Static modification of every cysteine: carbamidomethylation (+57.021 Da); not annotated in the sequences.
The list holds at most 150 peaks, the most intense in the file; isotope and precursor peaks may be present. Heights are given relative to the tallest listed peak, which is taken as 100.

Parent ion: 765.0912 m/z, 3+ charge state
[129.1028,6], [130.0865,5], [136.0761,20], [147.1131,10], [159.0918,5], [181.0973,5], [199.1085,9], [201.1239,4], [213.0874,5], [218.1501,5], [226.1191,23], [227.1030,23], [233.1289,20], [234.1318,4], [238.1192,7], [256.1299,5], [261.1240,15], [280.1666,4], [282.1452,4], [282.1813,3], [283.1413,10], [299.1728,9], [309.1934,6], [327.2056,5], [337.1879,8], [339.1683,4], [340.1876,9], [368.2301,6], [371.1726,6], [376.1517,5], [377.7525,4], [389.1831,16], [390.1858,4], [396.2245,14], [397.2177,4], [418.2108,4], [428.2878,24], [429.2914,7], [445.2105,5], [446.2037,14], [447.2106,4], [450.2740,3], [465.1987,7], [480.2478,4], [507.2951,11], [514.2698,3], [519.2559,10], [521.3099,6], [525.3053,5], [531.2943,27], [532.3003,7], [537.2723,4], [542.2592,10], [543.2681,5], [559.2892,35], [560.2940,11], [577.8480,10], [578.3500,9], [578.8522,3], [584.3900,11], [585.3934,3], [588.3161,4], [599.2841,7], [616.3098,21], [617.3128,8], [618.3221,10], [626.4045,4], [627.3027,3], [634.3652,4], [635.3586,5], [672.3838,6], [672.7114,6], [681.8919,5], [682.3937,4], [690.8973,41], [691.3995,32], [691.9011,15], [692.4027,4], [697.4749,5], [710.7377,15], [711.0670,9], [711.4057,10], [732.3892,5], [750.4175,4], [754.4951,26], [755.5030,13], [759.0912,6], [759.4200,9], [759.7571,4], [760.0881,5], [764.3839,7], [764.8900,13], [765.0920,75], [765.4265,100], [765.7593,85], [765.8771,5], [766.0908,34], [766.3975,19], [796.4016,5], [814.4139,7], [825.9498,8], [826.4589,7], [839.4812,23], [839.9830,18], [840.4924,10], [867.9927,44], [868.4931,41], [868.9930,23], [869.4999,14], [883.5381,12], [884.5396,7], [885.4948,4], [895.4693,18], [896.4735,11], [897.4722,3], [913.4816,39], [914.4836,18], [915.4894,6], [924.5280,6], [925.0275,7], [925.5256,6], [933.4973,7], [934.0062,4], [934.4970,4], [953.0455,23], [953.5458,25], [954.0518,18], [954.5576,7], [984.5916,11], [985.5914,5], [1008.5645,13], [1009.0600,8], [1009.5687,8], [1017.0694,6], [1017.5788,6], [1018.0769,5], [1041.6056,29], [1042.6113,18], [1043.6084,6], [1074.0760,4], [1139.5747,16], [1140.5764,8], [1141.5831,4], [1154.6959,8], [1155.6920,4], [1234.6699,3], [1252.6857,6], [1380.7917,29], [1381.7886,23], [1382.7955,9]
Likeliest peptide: PYQGLGPTVPELGTEGLRPLAK
Estimated confidence: 45%
Other contenders: YPQGLGPTVPELGTEGLRPLAK (confidence 25%)
The peaks leave doubt about the order of one residue pair.
Neutral mass: 2292.252 Da
Matched peaks for the leading candidate: 765.43 is prec^3 iso1; 765.76 is prec^3 iso2; 765.09 is prec^3; 867.99 is y17^2; 868.49 is y17^2 iso1; 690.90 is y13^2; 913.48 is b9; 559.29 is b5; 766.09 is prec^3 iso3; 691.40 is y13^2 iso1; 1380.79 is y13; 1041.61 is y10; 531.29 is a5; 754.50 is y7; 953.55 is y19^2 iso1; 428.29 is y4; 1381.79 is y13 iso1; 227.10 is int PE; 868.99 is y17^2 iso2; 839.48 is y16^2; 953.05 is y19^2; 616.31 is b6; 136.08 is imm Y; 233.13 is a2; 914.48 is b9 iso1; 1042.61 is y10 iso1; 895.47 is b9-H2O; 954.05 is y19^2 iso2; 839.98 is y16^2 iso1; 1139.57 is b11; 389.18 is b3; 261.12 is b2; 691.90 is y13^2 iso2; 869.50 is y17^2 iso3; 446.20 is b4; 1008.56 is y20-NH3^2; 755.50 is y7 iso1; 883.54 is y8; 560.29 is b5 iso1; 584.39 is y5; 896.47 is b9-H2O iso1; 984.59 is y9; 542.26 is b5-NH3; 147.11 is y1; 840.49 is y16^2 iso2; 577.85 is y11^2; 299.17 is int QGL; 1382.80 is y13 iso2; 340.19 is int PEL; 199.11 is int PT; 759.42 is prec-NH3^3; 578.35 is y11^2 iso1; 1009.06 is y20-NH3^2 iso1; 1140.58 is b11 iso1; 1154.70 is y11; 617.31 is b6 iso1; 1009.57 is y20-NH3^2 iso2; 954.56 is y19^2 iso3; 925.03 is y18^2 iso1; 532.30 is a5 iso1; 429.29 is y4 iso1; 814.41 is b8; 933.50 is b18^2; 238.12 is int GPT-H2O; 599.28 is b6-NH3; 884.54 is y8 iso1; 129.10 is y1-H2O; 924.53 is y18^2; 371.17 is b3-H2O; 915.49 is b9 iso2; 925.53 is y18^2 iso2; 1017.07 is y20^2; 1043.61 is y10 iso2; 521.31 is y10^2; 759.09 is prec-H2O^3; 1017.58 is y20^2 iso1; 796.40 is b8-H2O; 1018.08 is y20^2 iso2; 218.15 is y2; 697.47 is y6; 760.09 is prec-NH3^3 iso2; 681.89 is y13-H2O^2; 130.09 is y1-NH3; 181.10 is int PT-H2O; 985.59 is y9 iso1; 256.13 is int GPT; 934.01 is b18^2 iso1; 759.76 is prec-NH3^3 iso1; 682.39 is y13-H2O^2 iso1; 588.32 is a6; 377.75 is y7^2; 1141.58 is b11 iso2; 1155.69 is y11 iso1; 692.40 is y13^2 iso3; 234.13 is a2 iso1; 447.21 is b4 iso1; 201.12 is y2-NH3; 390.19 is b3 iso1; 418.21 is a4; 1074.08 is b21^2; 578.85 is y11^2 iso2; 282.18 is int PLA; 627.30 is int PELGTE; 585.39 is y5 iso1; 897.47 is b9-H2O iso2

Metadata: Sample origin: Homo sapiens. The fragments were produced by HCD.